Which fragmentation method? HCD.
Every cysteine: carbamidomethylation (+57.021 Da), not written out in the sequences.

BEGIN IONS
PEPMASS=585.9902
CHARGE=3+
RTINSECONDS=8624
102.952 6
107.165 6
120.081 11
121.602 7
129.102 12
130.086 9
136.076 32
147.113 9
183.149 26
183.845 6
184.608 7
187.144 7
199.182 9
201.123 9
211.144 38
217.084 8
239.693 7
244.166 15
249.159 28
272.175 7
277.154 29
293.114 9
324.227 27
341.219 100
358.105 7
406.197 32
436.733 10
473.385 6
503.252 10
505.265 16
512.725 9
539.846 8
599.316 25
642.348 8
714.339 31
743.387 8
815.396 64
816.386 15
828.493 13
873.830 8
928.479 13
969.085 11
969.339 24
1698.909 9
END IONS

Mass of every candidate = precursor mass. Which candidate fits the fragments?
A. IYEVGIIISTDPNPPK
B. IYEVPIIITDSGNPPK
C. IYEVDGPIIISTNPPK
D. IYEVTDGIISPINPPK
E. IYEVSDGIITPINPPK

B

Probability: 0.99
Annotation: y1+ 147.113; y2+ 244.166; y3+ 341.219; y6+ 599.316; y7+ 714.339; y8+ 815.396; y9+ 928.479; b2+ 277.154; b3+ 406.197; b4+ 505.265; b7+ 828.493; y1-H2O+ 129.102; y1-NH3+ 130.086; a2+ 249.159; int PI-CO 183.149; int PI 211.144; int TD 217.084; int YE 293.114; int PII 324.227; imm Y 136.076